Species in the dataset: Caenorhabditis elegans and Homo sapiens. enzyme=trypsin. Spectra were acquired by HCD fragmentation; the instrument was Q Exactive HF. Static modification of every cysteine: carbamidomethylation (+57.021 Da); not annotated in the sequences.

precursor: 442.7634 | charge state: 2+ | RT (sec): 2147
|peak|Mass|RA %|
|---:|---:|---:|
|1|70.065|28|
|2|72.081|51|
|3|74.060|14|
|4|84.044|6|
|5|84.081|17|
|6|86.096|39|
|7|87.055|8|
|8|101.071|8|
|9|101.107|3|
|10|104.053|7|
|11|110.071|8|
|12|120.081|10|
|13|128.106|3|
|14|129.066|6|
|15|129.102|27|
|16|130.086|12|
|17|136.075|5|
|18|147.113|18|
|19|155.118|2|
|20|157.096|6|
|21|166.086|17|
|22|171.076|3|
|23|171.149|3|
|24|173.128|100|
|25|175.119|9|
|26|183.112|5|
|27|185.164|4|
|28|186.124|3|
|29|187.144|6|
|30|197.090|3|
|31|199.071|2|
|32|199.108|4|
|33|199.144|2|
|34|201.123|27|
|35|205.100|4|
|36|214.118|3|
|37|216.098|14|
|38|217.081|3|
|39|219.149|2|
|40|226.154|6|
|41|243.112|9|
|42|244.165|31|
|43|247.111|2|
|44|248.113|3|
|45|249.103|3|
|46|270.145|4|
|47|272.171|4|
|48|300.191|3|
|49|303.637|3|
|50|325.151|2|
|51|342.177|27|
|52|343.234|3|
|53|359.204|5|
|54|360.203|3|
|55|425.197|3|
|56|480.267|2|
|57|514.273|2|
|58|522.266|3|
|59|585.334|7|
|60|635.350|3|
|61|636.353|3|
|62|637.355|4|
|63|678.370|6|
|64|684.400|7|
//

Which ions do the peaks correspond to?
a2 at 173.128; V immonium at 72.081; L/I immonium at 86.096; y2 at 244.165; P immonium at 70.065; b2 at 201.123; internal VNQ at 342.177; y1-H2O at 129.102; y1 at 147.113; K-NH3 immonium at 84.081; y1-NH3 at 130.086; Q immonium at 101.071; N immonium at 87.055; y5 at 585.334; y6 at 684.400; y2-H2O at 226.154; Q-NH3 immonium at 84.044; b2-H2O at 183.112; y3 at 343.234; internal VN at 214.118; b3 at 300.191; internal VN-CO at 186.124; K immonium at 101.107

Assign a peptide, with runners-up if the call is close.
SLVNQVPK
How sure: probable

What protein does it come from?
Eukaryotic translation initiation factor 3 subunit F (EIF3F, O00303, Homo sapiens), residues 310 to 317.

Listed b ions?
b2 and b3.